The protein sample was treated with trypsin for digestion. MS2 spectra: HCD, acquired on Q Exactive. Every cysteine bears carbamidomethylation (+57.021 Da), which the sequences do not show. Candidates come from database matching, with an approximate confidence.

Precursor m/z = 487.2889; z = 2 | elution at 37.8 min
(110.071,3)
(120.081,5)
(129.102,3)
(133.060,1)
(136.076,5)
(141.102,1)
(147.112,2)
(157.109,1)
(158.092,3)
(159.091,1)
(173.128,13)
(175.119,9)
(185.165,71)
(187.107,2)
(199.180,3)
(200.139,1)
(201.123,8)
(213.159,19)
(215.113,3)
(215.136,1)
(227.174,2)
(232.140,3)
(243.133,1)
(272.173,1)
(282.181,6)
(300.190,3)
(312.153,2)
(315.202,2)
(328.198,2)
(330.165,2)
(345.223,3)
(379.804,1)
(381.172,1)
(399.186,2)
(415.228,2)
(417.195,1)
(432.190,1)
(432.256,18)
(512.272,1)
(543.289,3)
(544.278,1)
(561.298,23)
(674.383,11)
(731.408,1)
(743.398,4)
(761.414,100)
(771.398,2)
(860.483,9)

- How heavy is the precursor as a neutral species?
  By the relation M = (m/z − 1.00728) × 2, M is 972.563 Da.

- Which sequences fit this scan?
  LVSLESLGR
Estimated confidence: 0.99

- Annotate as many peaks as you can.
  y1-H2O 157.109, y1-NH3 158.092, int. SL-CO 173.128, y1 175.119, a2 185.165, int. VS 187.107, int. SL 201.123, b2 213.159, y2-NH3 215.113, y2 232.140, int. LE 243.133, b3-H2O 282.181, b3 300.190, int. SLE-H2O 312.153, y3-NH3 328.198, int. SLE 330.165, y3 345.223, y4-NH3 415.228, int. SLES 417.195, y4 432.256, y5-H2O 543.289, y5 561.298, y6 674.383, y7-H2O 743.398, y7 761.414, y8 860.483